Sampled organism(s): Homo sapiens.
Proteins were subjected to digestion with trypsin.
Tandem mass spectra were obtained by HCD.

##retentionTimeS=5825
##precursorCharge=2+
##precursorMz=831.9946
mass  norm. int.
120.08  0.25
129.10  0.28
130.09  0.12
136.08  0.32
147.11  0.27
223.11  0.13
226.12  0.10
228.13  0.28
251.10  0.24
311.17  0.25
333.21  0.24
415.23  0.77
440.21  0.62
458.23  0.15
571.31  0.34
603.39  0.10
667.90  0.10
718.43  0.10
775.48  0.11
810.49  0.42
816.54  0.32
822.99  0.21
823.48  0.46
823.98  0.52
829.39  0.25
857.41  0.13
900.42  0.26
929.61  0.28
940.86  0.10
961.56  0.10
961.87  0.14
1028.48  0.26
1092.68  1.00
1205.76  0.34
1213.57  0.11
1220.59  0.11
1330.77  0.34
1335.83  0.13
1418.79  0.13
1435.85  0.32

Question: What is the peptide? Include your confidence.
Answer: (+43.01)-AITEIYLTRLLSVK, probability 99%

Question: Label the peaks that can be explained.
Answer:
y1-H2O	129.10
y1-NH3	130.09
imm. Y	136.08
y1	147.11
b2	228.13
b3-H2O	311.17
y3	333.21
b4-H2O	440.21
b4	458.23
b5	571.31
y10 2+	603.39
y11 2+	667.90
y12 2+	718.43
y7	816.54
p-H2O 2+	822.99
p-NH3 2+	823.48
p-NH3 2+ isotope	823.98
y8	929.61
y9	1092.68
y10	1205.76
b11	1330.77
y12	1435.85

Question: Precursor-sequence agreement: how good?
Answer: From the calculated m/z, 831.9931, an error of +1.8 ppm follows.